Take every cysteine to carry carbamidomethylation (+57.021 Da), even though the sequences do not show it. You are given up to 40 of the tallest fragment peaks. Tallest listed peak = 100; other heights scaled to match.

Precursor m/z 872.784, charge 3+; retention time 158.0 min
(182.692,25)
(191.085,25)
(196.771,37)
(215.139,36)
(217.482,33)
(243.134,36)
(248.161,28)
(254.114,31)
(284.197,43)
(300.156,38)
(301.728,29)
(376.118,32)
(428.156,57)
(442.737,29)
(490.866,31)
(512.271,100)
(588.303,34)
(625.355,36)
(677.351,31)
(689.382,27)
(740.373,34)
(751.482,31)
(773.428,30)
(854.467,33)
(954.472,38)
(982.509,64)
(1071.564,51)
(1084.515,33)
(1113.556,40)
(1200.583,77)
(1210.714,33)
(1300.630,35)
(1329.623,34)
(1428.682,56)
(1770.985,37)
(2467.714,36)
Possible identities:
1. GILEYLTVAEVVESMEDLITYTK [probable]
Molecular formula: C118H190N24O40S
Cleavages seen: 10 of 22
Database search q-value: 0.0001
Observed mass: 2615.330 Da
Order not fixed by the main ion series: G1-L3, E4-L6, T7-V11, E16-L18, T20-Y21, T22-K23
Fragment annotation:
ion	m/z
y2	248.161
b3	284.197
internal VAE	300.156
internal MED	376.118
y4	512.271
y5	625.355
b6	689.382
y8	982.509
b10-H2O	1071.564
y9	1113.556
y10	1200.583
y11	1329.623
y12	1428.682

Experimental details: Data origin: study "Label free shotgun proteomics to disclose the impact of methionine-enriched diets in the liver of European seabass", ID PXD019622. Sample: Dicentrarchus labrax. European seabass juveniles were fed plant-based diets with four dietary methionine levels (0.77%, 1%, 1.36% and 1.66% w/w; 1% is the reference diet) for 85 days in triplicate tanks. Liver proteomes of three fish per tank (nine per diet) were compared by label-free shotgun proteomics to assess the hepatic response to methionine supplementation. Peptides were generated by digestion with trypsin. The instrument used was Q Exactive.